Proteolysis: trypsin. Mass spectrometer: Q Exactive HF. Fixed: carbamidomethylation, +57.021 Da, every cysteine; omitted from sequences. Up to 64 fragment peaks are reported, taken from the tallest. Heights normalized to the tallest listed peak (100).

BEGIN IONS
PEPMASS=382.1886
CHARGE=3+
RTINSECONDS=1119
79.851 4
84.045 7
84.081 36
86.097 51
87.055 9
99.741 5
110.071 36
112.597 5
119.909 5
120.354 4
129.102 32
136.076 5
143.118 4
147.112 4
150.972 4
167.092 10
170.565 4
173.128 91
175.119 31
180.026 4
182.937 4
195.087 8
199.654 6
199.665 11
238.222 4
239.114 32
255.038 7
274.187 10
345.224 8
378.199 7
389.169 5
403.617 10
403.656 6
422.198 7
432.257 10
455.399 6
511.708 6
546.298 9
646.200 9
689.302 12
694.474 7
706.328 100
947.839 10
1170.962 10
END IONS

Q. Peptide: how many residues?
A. A total of 10 residues.

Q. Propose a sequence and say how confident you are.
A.
* SLTHCNSAVR 0.99

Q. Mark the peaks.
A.
175.119	y1
274.187	y2
345.224	y3
432.257	y4
546.298	y5
706.328	y6
422.198	y7 2+
689.302	y6-NH3
173.128	a2
239.114	internal TH
86.097	L/I immonium
87.055	N immonium
110.071	H immonium

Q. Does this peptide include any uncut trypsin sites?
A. No site was missed.

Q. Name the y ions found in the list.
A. y1, y2, y3, y4, y5, y6 and y7.